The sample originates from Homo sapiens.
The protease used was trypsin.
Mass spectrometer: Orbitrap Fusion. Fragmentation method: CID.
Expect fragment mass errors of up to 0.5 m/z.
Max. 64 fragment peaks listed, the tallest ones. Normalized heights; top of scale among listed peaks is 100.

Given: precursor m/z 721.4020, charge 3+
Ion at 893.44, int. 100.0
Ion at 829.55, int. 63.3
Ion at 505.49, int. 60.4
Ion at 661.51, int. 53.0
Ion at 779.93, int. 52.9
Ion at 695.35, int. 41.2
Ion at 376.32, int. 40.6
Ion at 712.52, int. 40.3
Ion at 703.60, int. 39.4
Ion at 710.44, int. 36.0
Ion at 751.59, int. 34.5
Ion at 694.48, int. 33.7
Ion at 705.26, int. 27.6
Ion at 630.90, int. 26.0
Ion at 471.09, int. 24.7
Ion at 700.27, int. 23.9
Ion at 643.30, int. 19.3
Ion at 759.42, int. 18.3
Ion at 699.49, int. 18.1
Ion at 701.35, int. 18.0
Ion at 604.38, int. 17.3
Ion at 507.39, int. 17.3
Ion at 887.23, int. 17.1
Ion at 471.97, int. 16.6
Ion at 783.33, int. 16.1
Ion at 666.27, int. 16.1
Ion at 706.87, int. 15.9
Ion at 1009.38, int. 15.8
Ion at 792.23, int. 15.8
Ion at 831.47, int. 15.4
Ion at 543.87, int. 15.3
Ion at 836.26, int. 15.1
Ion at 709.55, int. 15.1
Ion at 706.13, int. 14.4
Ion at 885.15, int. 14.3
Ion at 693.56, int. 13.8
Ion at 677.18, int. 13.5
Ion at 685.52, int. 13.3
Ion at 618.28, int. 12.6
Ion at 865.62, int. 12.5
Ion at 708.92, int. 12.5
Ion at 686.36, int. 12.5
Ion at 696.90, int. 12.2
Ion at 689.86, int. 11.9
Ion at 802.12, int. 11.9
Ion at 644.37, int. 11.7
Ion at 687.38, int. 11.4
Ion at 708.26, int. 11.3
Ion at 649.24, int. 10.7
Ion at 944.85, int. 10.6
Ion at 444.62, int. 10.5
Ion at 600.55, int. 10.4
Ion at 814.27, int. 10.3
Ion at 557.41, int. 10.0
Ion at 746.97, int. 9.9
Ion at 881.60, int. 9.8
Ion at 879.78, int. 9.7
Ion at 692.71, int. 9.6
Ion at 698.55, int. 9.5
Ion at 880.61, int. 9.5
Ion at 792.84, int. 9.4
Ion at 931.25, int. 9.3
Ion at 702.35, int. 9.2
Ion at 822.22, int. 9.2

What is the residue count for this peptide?
The peptide is 18 residues long.

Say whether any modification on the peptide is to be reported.
Yes, the peptide is modified: a TMT 6/10/11-plex tag on the N-terminus, oxidation on M11 and a TMT 6/10/11-plex tag on K18.

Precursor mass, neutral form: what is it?
2161.184 Da, obtained as 3 × (m/z − 1.00728).

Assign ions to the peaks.
376.32: y1, 505.49: y2, 557.41: b10^2, 604.38: y3, 661.51: y4, 695.35: b13^2, 751.59: b14^2, 779.93: b15^2, 829.55: b16^2, 831.47: y6

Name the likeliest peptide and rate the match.
* [TMT6plex]-SGAAQGLAEVM[Oxidation]AGLGVEK[TMT6plex] [confident, 99%]

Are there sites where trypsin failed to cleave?
It has none.